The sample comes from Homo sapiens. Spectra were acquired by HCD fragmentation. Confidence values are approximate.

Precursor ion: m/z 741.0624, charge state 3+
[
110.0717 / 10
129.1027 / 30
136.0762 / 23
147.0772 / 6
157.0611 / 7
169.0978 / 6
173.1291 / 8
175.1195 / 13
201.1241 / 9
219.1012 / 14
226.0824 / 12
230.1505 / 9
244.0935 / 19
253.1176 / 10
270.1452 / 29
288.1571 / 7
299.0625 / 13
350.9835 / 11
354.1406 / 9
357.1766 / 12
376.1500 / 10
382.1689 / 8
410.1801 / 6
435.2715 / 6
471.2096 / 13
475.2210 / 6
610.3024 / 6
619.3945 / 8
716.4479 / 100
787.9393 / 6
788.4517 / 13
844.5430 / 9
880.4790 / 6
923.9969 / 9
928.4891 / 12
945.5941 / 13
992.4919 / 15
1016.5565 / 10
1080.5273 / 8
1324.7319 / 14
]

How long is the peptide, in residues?
The peptide has 20 residues.

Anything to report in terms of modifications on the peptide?
No reportable modification.

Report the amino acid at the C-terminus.
Residue: arginine (R).

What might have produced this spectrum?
{"SSSLSNAHIDYTTKPAIIFR": 0.99}

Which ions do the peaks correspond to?
y6 (716.4479) | SSL-18 internal (270.1452) | Y immonium (136.0762) | b3-18 (244.0935) | y11 (1324.7319) | y8 (945.5941) | y1 (175.1195) | b4-18 (357.1766) | H immonium (110.0717) | TK internal (230.1505) | y16^2 (923.9969) | SL internal (201.1241) | y7 (844.5430) | SL-28 internal (173.1291) | y5 (619.3945) | SSL internal (288.1571) | b2-18 (157.0611) | y15^2 (880.4790) | PA internal (169.0978) | y13^2 (787.9393) | SNAH internal (410.1801) | a2 (147.0772) | y3 (435.2715)

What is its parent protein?
Host cell factor 1 (HCFC1, P51610), residues 1963 to 1982.

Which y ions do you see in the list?
y1, y3, y5, y6, y7, y8, y11, y13, y15 and y16.

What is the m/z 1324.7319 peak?
m/z 1324.7319 = y11; the last 11 residues (DYTTKPAIIFR), charge 1+.

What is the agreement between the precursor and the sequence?
A theoretical m/z of 741.0586 puts the error at +5.2 ppm.